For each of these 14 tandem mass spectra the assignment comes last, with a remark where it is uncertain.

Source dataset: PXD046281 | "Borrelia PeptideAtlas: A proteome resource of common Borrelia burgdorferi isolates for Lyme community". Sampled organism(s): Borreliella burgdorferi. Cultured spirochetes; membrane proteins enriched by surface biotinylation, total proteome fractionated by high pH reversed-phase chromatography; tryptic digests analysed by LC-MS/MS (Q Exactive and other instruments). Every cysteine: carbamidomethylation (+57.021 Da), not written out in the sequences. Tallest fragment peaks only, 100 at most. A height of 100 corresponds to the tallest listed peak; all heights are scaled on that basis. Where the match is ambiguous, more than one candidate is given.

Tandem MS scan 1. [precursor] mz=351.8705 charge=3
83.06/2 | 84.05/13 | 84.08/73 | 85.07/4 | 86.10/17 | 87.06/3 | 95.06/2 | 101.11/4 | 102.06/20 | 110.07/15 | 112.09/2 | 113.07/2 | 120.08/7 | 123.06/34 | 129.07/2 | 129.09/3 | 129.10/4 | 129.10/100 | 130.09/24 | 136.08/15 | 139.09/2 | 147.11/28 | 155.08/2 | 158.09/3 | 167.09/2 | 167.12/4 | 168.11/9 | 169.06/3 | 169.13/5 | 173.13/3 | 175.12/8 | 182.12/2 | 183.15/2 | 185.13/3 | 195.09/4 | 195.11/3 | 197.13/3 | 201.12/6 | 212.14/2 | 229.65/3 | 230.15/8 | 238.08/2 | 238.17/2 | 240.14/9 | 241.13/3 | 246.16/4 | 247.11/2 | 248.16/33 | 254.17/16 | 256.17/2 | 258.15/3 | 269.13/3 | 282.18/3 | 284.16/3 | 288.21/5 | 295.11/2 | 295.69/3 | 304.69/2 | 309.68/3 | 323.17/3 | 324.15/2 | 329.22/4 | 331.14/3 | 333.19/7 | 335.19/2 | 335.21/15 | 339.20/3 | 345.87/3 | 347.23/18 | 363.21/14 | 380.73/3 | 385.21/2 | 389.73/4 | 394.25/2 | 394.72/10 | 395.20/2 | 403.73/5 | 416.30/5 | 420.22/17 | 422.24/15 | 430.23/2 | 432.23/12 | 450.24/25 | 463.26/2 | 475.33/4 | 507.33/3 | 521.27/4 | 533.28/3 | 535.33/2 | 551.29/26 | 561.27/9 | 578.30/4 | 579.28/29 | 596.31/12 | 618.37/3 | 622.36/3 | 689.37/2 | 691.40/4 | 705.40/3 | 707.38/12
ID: KIKVT(+79.97)GVTK
Assignment confidence: high
Next best: none
Formula: C44H85N12O15P; Error: -9.3 ppm
Fragment matches: 129.10: y(1)-H2O, 84.08: imm. K-NH3, 248.16: y(2), 147.11: y(1), 130.09: y(1)-NH3, 347.23: y(3), 86.10: imm. L/I, 707.38: b(6), 394.72: b(7)-H2O++, 230.15: y(2)-H2O, 403.73: b(7)++, 101.11: a(1), 329.22: y(3)-H2O, 345.87: prec-H2O+++, 689.37: b(6)-H2O, 463.26: y(8)++

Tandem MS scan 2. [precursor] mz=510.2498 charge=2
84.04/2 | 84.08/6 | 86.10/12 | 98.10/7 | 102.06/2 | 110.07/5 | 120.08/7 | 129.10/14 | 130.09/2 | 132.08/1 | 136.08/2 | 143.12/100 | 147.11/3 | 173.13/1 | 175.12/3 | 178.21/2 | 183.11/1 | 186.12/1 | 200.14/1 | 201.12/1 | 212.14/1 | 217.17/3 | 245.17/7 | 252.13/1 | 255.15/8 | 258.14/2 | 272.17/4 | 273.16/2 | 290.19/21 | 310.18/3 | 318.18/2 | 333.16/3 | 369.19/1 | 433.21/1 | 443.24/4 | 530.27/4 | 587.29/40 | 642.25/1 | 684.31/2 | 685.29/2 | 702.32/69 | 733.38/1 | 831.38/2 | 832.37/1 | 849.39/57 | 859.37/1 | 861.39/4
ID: not identified

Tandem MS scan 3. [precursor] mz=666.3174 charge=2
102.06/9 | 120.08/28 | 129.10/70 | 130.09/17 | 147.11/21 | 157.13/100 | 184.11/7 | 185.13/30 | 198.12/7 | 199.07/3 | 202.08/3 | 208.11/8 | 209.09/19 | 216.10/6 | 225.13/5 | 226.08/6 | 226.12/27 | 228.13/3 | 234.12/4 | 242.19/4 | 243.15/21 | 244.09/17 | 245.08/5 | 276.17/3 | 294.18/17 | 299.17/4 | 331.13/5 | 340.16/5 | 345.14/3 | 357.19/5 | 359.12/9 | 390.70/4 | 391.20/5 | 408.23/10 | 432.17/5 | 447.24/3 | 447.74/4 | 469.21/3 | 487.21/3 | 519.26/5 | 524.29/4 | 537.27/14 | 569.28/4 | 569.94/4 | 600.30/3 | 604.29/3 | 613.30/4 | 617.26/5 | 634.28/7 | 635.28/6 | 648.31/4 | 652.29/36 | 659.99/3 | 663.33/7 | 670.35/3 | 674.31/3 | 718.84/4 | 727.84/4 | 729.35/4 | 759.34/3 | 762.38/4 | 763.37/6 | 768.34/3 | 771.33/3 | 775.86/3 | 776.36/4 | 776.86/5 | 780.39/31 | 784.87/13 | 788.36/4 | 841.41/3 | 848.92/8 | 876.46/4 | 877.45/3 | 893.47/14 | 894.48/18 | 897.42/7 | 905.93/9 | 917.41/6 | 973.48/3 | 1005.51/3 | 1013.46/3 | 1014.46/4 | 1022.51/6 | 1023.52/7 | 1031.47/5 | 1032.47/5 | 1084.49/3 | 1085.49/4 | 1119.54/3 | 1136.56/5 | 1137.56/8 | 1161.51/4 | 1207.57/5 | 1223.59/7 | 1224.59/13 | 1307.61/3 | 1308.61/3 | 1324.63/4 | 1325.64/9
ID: unassigned

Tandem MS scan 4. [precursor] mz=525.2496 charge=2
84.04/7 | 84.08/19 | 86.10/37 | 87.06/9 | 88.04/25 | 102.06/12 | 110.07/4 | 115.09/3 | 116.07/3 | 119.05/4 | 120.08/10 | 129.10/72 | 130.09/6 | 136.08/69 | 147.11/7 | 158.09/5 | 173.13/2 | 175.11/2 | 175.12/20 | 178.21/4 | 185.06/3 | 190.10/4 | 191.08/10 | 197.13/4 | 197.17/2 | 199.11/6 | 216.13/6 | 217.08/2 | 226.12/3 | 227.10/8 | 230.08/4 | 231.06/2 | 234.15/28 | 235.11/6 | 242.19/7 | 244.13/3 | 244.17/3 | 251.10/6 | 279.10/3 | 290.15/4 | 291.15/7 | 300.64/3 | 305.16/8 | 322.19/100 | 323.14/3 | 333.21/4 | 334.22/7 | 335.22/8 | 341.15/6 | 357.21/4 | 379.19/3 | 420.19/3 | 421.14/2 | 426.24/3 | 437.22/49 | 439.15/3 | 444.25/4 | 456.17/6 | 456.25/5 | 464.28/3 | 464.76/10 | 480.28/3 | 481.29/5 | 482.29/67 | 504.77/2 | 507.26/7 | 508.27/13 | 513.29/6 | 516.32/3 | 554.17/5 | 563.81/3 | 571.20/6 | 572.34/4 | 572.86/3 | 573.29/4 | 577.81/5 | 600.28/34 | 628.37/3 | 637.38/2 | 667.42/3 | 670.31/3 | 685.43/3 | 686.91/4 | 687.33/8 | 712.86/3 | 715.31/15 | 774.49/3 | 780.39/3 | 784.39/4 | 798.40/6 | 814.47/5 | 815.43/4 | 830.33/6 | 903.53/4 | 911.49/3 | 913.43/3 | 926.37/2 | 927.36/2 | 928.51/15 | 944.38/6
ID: unknown

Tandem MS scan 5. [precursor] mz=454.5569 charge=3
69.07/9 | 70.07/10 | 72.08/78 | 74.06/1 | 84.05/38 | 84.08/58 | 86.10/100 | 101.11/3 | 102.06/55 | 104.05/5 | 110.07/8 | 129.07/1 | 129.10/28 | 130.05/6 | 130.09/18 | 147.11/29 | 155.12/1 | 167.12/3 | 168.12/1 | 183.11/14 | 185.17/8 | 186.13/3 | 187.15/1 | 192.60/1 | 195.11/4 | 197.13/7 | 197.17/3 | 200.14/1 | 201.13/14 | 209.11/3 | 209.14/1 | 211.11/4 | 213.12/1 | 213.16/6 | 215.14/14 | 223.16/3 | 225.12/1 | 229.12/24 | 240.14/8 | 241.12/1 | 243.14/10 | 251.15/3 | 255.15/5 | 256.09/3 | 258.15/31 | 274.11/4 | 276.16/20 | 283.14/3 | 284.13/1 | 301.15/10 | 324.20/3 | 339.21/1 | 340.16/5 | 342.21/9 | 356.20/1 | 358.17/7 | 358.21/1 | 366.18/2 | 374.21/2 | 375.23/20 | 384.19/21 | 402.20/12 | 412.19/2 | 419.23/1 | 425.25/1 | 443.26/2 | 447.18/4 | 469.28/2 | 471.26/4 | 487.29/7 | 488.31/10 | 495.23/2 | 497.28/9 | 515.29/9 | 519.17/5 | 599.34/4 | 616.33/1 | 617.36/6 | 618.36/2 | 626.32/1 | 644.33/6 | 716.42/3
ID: no reliable match

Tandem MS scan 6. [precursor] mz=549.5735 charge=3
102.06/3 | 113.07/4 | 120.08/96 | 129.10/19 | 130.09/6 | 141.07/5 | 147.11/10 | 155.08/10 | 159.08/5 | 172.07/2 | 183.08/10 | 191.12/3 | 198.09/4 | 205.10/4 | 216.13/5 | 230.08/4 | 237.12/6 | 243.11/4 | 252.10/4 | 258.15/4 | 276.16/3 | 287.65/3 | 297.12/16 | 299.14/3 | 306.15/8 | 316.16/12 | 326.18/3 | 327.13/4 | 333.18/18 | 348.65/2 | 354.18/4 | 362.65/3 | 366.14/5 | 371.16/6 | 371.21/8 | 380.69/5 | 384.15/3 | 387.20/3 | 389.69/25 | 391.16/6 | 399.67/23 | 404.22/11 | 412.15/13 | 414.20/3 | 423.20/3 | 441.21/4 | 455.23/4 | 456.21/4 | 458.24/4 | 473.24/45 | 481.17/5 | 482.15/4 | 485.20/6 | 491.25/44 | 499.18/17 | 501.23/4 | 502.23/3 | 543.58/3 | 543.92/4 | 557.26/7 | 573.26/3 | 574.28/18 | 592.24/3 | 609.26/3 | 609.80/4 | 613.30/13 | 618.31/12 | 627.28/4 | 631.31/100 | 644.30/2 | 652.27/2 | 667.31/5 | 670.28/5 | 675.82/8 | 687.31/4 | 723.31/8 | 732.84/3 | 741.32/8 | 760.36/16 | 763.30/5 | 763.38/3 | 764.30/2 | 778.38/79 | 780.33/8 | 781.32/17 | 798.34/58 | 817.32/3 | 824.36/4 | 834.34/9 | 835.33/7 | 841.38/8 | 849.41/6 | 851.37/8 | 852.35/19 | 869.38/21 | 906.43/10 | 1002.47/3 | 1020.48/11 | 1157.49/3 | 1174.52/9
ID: unassigned

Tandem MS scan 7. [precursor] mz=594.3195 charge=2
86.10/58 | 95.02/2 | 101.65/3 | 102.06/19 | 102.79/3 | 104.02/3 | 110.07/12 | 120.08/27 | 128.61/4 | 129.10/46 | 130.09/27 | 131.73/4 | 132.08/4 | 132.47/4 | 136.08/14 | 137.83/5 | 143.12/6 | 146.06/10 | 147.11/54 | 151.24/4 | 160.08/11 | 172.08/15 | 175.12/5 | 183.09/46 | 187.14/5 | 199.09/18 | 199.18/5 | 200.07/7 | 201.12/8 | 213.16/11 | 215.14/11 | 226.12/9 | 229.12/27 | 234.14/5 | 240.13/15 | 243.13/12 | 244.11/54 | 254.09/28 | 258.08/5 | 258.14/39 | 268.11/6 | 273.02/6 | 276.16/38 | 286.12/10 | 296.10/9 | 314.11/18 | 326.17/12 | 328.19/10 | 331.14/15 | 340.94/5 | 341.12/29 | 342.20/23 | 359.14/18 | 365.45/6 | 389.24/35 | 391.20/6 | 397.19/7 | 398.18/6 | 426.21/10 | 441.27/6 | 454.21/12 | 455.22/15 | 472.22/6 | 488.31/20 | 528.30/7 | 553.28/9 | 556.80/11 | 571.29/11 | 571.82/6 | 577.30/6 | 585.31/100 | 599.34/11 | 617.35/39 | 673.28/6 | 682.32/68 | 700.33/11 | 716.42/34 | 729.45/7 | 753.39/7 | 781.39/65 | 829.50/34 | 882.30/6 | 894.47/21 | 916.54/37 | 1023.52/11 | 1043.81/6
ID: KET(+79.97)TIKLFK
Assignment confidence: moderate
Next best: KETT(+79.97)IKLFK, very low
The site of the modification is ambiguous.
Fragment matches, taking the likeliest candidate: 585.31: prec-H2O++, 781.39: b(6), 86.10: imm. L/I, 147.11: y(1), 129.10: y(1)-H2O, 258.14: b(2), 130.09: y(1)-NH3, 120.08: imm. F, 894.47: b(7), 102.06: imm. E, 240.13: b(2)-H2O, 753.39: a(6), 391.20: b(6)++

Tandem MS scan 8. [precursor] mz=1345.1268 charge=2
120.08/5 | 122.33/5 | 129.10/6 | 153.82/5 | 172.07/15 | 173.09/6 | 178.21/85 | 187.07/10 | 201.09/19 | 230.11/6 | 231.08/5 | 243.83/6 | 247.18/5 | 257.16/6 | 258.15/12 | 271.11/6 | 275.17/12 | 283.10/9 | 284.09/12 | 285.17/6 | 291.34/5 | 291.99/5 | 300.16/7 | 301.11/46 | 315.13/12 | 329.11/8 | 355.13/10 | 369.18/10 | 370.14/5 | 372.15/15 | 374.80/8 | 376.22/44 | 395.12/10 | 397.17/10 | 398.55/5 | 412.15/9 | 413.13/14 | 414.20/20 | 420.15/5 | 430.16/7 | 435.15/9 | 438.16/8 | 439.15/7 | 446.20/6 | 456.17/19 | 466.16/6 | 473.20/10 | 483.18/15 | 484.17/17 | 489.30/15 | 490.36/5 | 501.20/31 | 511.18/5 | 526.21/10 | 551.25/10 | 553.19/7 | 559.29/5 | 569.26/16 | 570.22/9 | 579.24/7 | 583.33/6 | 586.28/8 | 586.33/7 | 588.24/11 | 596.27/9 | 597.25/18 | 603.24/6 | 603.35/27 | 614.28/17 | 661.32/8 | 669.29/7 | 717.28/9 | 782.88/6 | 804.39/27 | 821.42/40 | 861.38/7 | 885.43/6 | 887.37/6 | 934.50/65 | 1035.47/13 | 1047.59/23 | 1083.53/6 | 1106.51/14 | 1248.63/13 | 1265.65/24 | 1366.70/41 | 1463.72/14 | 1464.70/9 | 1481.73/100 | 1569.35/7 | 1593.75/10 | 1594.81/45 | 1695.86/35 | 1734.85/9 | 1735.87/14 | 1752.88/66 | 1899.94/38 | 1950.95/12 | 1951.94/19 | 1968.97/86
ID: unidentified

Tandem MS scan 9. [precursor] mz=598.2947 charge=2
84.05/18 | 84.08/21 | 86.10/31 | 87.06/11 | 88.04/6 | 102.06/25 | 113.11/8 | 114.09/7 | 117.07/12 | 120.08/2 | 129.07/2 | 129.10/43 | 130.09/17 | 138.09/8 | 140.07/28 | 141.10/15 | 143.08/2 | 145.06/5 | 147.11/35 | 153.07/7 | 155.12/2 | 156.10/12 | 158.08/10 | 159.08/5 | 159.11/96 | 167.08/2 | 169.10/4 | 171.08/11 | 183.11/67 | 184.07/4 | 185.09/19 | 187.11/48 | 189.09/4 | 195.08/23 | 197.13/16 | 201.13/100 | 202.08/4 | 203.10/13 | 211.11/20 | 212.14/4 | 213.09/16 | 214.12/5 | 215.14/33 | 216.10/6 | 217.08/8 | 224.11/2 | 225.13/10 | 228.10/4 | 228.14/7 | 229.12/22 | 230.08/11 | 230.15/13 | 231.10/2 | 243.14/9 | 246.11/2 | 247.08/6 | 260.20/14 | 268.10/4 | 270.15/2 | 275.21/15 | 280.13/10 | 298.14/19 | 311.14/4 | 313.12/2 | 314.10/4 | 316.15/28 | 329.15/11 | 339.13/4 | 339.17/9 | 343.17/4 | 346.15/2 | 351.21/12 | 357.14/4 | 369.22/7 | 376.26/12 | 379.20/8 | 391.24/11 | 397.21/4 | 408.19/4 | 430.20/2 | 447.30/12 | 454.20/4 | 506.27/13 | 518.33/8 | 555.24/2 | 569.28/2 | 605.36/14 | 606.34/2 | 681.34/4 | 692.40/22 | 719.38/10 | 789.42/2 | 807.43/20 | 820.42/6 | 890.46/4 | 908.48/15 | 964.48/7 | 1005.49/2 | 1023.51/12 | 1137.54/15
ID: no reliable match

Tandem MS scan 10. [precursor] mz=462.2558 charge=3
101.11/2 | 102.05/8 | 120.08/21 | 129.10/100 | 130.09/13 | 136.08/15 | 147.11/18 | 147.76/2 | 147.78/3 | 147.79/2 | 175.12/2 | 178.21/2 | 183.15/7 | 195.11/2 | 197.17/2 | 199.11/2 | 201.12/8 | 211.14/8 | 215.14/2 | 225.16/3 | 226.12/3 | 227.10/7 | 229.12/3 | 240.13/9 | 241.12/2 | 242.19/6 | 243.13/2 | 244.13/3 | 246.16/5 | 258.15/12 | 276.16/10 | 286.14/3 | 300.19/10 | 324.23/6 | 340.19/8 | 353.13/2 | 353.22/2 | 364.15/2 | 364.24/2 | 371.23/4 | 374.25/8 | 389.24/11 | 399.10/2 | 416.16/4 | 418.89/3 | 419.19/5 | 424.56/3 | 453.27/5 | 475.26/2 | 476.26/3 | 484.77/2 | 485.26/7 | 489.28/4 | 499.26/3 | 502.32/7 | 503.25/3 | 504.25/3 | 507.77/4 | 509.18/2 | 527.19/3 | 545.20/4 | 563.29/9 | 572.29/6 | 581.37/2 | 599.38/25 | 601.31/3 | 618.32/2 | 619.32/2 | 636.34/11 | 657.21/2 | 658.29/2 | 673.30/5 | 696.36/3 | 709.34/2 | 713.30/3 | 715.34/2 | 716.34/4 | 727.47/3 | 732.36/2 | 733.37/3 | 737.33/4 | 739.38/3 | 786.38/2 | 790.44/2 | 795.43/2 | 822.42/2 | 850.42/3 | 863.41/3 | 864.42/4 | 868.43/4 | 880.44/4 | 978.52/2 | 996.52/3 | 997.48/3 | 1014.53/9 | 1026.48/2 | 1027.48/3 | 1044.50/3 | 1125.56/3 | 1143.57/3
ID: no confident match

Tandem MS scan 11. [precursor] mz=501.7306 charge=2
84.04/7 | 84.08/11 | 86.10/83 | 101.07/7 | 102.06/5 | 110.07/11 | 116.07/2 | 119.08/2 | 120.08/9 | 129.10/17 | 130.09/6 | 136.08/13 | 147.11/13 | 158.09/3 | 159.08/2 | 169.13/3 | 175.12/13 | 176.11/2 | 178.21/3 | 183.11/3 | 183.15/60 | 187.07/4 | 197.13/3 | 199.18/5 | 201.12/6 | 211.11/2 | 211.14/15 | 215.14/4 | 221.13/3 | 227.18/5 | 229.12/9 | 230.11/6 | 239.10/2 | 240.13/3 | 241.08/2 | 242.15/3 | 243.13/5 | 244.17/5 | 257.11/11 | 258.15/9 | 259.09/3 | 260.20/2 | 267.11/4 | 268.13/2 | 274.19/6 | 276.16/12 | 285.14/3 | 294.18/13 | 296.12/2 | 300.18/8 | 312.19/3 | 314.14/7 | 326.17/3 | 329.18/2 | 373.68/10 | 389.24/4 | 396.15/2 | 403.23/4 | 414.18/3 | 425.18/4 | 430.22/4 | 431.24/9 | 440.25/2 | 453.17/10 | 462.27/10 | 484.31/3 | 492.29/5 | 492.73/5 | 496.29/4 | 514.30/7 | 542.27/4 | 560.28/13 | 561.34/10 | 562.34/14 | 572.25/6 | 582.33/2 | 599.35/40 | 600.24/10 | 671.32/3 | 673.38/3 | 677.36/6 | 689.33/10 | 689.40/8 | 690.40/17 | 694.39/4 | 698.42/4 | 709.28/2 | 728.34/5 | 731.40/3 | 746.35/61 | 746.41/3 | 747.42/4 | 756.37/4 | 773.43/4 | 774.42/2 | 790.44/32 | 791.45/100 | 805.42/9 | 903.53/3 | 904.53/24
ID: ISGS(+79.97)FHFK
Assignment confidence: moderate
Next best: IS(+79.97)GSFHFK, very low
The site of the modification is ambiguous.
Fragment matches, taking the likeliest candidate: 86.10: imm. L/I, 129.10: y(1)-H2O, 147.11: y(1), 294.18: y(2), 84.08: imm. K-NH3, 110.07: imm. H, 120.08: imm. F, 431.24: y(3), 258.15: b(3), 130.09: y(1)-NH3, 201.12: b(2), 492.73: prec-H2O++, 240.13: b(3)-H2O, 183.11: b(2)-H2O

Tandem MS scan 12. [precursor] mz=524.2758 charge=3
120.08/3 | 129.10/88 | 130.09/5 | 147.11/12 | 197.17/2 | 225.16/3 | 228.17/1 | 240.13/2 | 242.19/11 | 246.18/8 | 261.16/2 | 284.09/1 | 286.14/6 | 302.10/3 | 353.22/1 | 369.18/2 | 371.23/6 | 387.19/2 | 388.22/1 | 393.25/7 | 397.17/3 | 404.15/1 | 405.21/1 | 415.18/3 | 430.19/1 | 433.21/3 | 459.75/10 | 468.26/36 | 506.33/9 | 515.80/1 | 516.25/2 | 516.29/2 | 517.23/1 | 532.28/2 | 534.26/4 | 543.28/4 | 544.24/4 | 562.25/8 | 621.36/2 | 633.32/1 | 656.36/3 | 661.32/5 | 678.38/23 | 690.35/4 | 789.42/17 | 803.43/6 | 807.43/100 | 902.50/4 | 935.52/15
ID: none found

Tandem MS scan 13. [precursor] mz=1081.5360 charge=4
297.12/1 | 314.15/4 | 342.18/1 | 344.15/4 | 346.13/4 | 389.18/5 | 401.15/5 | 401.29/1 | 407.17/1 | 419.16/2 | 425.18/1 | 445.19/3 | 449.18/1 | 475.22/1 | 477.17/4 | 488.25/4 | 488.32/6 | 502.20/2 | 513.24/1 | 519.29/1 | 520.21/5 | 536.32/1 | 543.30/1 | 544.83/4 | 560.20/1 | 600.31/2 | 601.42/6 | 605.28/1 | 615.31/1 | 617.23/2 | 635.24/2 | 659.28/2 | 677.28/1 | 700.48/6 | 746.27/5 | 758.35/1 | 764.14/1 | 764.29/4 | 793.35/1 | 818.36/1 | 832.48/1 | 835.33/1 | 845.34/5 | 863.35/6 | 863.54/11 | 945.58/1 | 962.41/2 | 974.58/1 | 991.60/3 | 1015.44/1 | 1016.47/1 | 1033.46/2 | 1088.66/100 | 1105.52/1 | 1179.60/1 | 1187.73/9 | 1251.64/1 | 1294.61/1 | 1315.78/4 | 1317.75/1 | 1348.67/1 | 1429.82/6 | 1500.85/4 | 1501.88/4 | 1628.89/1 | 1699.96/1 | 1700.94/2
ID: unassigned

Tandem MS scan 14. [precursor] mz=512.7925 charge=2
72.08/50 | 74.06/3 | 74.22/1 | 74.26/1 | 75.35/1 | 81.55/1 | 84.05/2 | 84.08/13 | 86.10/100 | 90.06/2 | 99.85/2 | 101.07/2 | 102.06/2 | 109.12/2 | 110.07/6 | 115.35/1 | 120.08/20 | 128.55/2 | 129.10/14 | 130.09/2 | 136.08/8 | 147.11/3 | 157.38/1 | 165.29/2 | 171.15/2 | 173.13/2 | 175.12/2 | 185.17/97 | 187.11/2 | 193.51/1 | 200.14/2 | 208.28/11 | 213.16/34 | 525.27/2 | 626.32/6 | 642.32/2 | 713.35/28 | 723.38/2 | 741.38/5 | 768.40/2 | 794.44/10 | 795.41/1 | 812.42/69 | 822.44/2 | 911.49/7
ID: no peptide assigned